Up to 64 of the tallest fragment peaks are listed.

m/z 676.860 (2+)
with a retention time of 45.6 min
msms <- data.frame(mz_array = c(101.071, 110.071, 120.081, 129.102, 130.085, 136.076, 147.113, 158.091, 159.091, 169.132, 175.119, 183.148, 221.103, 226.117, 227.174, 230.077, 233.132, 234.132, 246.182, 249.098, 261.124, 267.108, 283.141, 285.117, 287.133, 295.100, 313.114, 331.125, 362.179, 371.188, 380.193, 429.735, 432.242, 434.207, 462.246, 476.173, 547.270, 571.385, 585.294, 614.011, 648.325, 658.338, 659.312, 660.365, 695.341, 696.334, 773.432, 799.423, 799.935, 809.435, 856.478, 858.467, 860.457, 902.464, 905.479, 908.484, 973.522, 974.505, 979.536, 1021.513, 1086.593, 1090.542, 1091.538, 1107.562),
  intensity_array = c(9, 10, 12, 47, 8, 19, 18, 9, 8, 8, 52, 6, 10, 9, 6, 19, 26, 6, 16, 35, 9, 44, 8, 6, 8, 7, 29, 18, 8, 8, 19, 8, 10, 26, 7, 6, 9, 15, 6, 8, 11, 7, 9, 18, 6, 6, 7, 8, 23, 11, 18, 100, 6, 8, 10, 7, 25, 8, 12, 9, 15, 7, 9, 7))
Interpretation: EHIAEIIDADVK
Match confidence: 0.90
Other contenders: nothing close
Modified residues: none
Formula: C59H97N15O21
Calculated mass: 1351.6983 Da
Matched intensity: 32%
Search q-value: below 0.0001
Protein match: DNA-directed RNA polymerase subunit beta (rpoB, A0ABY0U2M5)
Measured neutral mass: 1351.705 Da
Order not fixed by the main ion series: E1-H2, A4-E5, A9-D10
Fragment matches:
imm H: 110.071
y1-H2O+: 129.102
y1-NH3+: 130.085
y1+: 147.113
y2+: 246.182
b2-H2O+: 249.098
b2+: 267.108
b3-H2O+: 362.179
b3+: 380.193
y4+: 432.242
y5+: 547.270
y6+: 660.365
y7+: 773.432
y9+: 973.522
b9-H2O+: 974.505
y10+: 1086.593

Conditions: The sample was prepared from Maribacter sp. MAR_2009_72. The sample: strain: MAR_2009_72 (DSM 29384); material: cells; medium: HaHa_100V with 0.3 g/L casamino acids; treatment: galactose; dose: 2 g/L; time: harvest at OD600 0.25. The digest was prepared with trypsin. The fragmentation method was HCD, and the measurements were made on Q Exactive HF.